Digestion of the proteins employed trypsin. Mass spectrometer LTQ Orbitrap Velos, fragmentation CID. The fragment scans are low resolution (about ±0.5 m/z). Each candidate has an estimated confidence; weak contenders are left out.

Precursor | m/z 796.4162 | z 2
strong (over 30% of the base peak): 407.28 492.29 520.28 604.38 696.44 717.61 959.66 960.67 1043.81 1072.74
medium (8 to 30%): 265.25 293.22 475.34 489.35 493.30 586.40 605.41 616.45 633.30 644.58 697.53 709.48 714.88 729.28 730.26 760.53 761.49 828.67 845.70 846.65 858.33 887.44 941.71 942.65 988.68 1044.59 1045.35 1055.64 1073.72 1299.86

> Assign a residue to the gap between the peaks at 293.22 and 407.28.
The interval measures 114.06 and matches asparagine (N), residue mass 114.04.

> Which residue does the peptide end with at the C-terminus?
That is lysine (K).

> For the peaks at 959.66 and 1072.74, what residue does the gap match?
Between the peaks lies a gap of 113.08, matching leucine or isoleucine (L/I), for which the residue mass is 113.08.

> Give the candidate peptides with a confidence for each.
- YENIINQIDAQHK(+6) | 99%

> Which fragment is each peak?
265.25 [a2], 293.22 [b2], 407.28 [b3], 489.35 [y4], 492.29 [a4], 520.28 [b4], 586.40 [y5-H2O], 604.38 [y5], 616.45 [b5-NH3], 633.30 [b5], 717.61 [y6], 845.70 [y7], 942.65 [y8-NH3], 959.66 [y8], 960.67 [y8 M+1], 988.68 [b8], 1055.64 [y9-NH3], 1072.74 [y9], 1073.72 [y9 M+1], 1299.86 [y11]